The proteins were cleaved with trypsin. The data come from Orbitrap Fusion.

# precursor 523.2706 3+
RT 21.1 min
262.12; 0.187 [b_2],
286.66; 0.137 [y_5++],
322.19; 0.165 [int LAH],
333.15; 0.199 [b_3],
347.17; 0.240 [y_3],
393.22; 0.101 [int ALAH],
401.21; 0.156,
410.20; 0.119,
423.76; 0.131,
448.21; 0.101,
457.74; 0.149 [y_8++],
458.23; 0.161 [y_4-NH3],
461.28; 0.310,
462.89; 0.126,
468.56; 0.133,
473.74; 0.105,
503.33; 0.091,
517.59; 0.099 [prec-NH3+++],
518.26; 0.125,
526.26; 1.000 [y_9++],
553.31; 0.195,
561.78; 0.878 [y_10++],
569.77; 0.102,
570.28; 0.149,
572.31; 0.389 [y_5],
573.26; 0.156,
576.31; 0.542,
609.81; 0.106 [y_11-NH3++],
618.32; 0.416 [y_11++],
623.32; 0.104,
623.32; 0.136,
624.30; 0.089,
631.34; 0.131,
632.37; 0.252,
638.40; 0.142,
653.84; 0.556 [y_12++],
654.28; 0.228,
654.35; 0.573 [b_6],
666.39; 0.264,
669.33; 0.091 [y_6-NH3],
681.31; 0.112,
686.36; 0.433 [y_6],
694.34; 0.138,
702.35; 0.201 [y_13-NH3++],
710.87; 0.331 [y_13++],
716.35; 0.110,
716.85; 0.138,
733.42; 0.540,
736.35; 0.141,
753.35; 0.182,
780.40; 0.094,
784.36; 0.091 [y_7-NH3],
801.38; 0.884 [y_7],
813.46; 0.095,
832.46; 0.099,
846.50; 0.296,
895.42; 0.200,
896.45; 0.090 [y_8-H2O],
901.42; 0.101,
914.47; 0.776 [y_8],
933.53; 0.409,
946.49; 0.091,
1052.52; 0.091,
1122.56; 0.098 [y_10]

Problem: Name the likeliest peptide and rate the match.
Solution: FNALAHLDNPKGDR
Confidence: firm

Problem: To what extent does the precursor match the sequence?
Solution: Error in ppm: -0.2 (calculated m/z 523.2707).

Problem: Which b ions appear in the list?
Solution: b2, b3 and b6.

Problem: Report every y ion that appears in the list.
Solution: y3, y5, y6, y7, y8, y9, y10, y11, y12 and y13.